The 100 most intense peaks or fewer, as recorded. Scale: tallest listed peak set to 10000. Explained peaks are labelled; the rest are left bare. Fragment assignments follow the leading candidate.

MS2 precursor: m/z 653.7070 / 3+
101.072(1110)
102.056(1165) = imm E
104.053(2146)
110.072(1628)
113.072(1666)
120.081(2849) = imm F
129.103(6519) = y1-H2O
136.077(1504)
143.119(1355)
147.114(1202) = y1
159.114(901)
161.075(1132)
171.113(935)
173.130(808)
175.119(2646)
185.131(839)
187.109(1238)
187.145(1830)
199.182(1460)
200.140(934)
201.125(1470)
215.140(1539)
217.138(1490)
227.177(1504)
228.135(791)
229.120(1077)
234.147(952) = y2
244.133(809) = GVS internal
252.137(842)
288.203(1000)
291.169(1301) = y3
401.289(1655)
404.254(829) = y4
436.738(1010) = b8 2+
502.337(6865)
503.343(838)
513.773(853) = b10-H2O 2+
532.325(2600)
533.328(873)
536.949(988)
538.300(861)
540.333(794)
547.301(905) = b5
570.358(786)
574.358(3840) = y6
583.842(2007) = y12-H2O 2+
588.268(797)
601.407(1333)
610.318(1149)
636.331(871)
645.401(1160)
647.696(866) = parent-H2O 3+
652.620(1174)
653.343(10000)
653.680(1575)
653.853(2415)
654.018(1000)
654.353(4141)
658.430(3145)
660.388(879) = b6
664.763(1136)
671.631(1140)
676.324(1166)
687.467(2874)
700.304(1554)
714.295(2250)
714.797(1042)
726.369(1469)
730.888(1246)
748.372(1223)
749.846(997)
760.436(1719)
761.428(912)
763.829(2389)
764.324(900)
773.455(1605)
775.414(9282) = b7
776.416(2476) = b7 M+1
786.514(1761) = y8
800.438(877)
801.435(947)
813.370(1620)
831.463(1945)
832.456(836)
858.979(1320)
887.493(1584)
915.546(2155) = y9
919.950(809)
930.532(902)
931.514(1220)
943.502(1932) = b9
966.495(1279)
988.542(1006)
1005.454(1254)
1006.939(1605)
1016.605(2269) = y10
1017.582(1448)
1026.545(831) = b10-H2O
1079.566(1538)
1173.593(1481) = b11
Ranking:
  RFGVSLDPATEVIGLIGSK 99%
Mass error: +7.9 ppm; Explained intensity: 29%; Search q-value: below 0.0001; Protein's organism: Nitratidesulfovibrio vulgaris; Measured neutral mass: 1958.099 Da

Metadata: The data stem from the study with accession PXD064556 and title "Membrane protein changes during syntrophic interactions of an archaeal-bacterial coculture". Organisms in this study: Nitratidesulfovibrio vulgaris str. Hildenborough and Methanococcus maripaludis S2. Conditions of this sample: material: whole cells; medium: CCMA medium, anaerobic, 37 °C; time: stationary phase. Cleaved with trypsin. The spectra come from Orbitrap Exploris 480, and fragmentation was by HCD.